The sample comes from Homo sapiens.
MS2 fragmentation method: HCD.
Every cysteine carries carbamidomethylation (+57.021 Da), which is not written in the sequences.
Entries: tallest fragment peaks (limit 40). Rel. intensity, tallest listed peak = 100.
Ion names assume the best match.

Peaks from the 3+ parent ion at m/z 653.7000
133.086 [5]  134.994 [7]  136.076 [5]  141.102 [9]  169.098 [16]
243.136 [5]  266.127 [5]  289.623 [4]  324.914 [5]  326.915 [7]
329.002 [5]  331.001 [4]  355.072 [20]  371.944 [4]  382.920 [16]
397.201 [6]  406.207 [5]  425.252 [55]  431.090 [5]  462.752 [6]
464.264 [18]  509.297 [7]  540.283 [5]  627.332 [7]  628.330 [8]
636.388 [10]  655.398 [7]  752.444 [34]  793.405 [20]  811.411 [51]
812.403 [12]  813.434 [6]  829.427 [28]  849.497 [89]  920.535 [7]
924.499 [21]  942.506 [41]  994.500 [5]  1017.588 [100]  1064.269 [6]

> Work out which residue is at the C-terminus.
Arginine, written R.

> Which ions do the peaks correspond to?
y6 655.398 | y7 +P 752.444 | y8 +P 849.497 | y8++ 425.252 | y9 +A 920.535 | y10 +P 1017.588 | y10++ 509.297 | b2 +HQ 266.127 | b4 +VV 464.264 | b5 +Y 627.332 | b7 +TT 829.427 | b8 +L 942.506 | b7-H2O 811.411 | b7-NH3 812.403 | b7-H2O++ 406.207 | b8-H2O 924.499 | b8-H2O++ 462.752 | internal PA-CO 141.102 | internal PA 169.098 | imm. Y 136.076

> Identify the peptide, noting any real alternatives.
HQVVYTTLPAPPAQAPLR
P(correct): 99%

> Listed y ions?
y6, y7, y8, y9 and y10.

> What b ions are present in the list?
b2, b4, b5, b7 and b8.

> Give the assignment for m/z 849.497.
Assignment for m/z 849.497: y8, i.e. the last 8 residues (PPAQAPLR), charge 1+.